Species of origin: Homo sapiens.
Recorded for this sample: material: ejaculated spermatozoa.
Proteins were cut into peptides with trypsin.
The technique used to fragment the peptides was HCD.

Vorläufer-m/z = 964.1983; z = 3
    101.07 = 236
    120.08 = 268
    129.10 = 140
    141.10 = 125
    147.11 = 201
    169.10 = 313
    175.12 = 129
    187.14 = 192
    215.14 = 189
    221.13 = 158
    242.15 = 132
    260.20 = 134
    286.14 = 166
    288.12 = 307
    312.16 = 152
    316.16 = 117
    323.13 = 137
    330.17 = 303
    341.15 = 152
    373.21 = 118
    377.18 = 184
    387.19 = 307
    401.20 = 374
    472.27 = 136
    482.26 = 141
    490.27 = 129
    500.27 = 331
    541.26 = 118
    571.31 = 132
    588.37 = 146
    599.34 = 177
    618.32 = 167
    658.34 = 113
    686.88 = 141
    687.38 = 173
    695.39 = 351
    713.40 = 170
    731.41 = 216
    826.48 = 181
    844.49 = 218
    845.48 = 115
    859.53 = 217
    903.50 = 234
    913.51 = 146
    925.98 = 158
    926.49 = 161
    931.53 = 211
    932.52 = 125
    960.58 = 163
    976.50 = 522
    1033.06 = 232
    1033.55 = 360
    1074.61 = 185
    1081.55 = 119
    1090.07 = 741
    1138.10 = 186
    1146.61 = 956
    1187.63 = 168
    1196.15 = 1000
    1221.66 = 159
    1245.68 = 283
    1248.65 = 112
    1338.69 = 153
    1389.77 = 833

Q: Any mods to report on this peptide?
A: No, there is none to report.

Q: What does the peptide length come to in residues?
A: It contains 25 residues.

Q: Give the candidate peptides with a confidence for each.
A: LTDAVVLNLTSQYVELLDREQLTTR (highly likely, 90%); or TFQLQLLSPSSSIVPAFNTGTITQVIK (less likely, 5%)
The evidence is split between these peptides.

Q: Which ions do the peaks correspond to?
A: immonium Q at 101.07, y1 at 175.12, a2 at 187.14, b2 at 215.14, QL internal at 242.15, DAV internal at 286.14, TDA internal at 288.12, b3-H2O at 312.16, b3 at 330.17, a4 at 373.21, TDAV internal at 387.19, b4 at 401.20, b5-H2O at 482.26, b5 at 500.27, b6 at 599.34, y11^2+ at 687.38, b8 at 826.48, y7 at 903.50, y15^2+ at 925.98, y24^3+ at 926.49, y16^2+ at 976.50, y17^2+ at 1033.06, y17^2+ 13C at 1033.55, y18-NH3^2+ at 1081.55, y18^2+ at 1090.07, y19-NH3^2+ at 1138.10, y19^2+ at 1146.61, y20-NH3^2+ at 1187.63, y20^2+ at 1196.15, y21^2+ at 1245.68, b22-H2O^2+ at 1248.65, y23^2+ at 1338.69